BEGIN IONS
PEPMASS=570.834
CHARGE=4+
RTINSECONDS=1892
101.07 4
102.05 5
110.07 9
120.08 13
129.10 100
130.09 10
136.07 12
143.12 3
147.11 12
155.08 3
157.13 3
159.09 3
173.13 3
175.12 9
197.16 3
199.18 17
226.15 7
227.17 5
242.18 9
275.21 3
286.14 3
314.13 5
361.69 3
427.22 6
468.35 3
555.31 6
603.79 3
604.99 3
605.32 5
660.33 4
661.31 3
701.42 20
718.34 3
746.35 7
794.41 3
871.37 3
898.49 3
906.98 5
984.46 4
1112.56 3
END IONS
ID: ILKLPKEEDSANLKPSELKK (very likely, 90%)
Monoisotopic mass: 2279.3100 Da | Share of listed intensity explained: 64% | Source protein: CD2-associated protein (CD2AP, Q9Y5K6) | Species: Homo sapiens | Observed mass: 2279.307 Da | Residues whose order the peaks leave open: K3-L4, P5-K6, E7-K14, P15-L18
Ions assigned:
E immonium: 102.05
y(1)-H2O: 129.10
y(1)-NH3: 130.09
y(1): 147.11
a(2): 199.18
b(2): 227.17
y(2): 275.21
int. PSE: 314.13
int. PSEL: 427.22
b(4): 468.35
int. PSELK: 555.31
y(16)+++: 604.99
y(16)+++ iso1: 605.32
y(6): 701.42
y(14)++: 794.41
y(16)++: 906.98

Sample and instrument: The sample is from Homo sapiens. Conditions of this sample: material: peripheral blood mononuclear cells; treatment: inflammatory stimulation plus dexamethasone; extract: nuclear proteins; method: Q Exactive LC-MS/MS. The proteins had been digested by trypsin. The technique used to fragment the peptides was HCD.